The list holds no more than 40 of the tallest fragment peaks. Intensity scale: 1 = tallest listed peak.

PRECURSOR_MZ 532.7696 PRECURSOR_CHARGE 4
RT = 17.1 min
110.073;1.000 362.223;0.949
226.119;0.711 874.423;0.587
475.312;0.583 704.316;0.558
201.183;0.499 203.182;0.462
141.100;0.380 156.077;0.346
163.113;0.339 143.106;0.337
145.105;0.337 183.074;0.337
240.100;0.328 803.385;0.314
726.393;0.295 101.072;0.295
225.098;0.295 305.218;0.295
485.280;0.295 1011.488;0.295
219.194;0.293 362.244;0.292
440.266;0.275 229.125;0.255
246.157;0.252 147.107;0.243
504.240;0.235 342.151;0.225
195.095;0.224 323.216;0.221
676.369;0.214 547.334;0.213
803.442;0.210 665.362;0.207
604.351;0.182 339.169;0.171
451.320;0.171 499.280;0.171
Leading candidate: [iTRAQ8plex]-GIEQAVQSHAVAEEEAR [almost certain, 99%]
Mods: an iTRAQ 8-plex tag on the N-terminus
Monoisotopic mass: 2127.0863 Da
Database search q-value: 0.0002
Protein: MICOS complex subunit Mic60 (Immt, Q3KR86)
Location: 500-516
Protein's organism: Rattus norvegicus
Fragment ions:
  110.073 H immonium
  874.423 y(8)
  475.312 b(2)
  704.316 y(6)
  803.385 y(7)
  101.072 Q immonium
  1011.488 y(9)
  229.125 y(2)-NH3
  246.157 y(2)
  504.240 y(4)
  803.442 b(5)
  604.351 b(3)

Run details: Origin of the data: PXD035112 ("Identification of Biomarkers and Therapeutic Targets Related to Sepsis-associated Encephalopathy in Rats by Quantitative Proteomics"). The analysed material came from Rattus norvegicus. Sample details: strain: Sprague-Dawley; material: whole brain tissue; time: 24 h after surgery; mixed groups: cecal ligation and puncture sepsis and sham surgery. Digestion was done with trypsin. Instrument used: TripleTOF 5600.